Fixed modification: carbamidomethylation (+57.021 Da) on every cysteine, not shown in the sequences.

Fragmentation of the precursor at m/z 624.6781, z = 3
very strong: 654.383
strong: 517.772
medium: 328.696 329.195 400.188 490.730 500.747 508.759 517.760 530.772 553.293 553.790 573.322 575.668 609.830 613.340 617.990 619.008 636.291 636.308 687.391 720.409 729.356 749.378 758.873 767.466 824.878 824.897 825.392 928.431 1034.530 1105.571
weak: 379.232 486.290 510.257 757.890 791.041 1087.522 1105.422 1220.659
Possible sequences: unknown
Neutral mass: 1871.012 Da

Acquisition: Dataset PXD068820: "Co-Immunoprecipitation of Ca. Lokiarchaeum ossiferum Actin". This sample is of Candidatus Lokiarchaeum ossiferum origin. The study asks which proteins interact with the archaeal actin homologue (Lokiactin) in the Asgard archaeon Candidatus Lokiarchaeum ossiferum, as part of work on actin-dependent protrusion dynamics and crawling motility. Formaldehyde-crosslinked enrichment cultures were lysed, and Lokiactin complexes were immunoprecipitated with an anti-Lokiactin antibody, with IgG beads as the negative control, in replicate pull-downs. Sample details: material: formaldehyde-crosslinked cell lysate; treatment: anti-Lokiactin antibody pull-down; extract: immunoprecipitation, on-bead digest. Proteolytic enzyme: trypsin. Instrument used: timsTOF HT.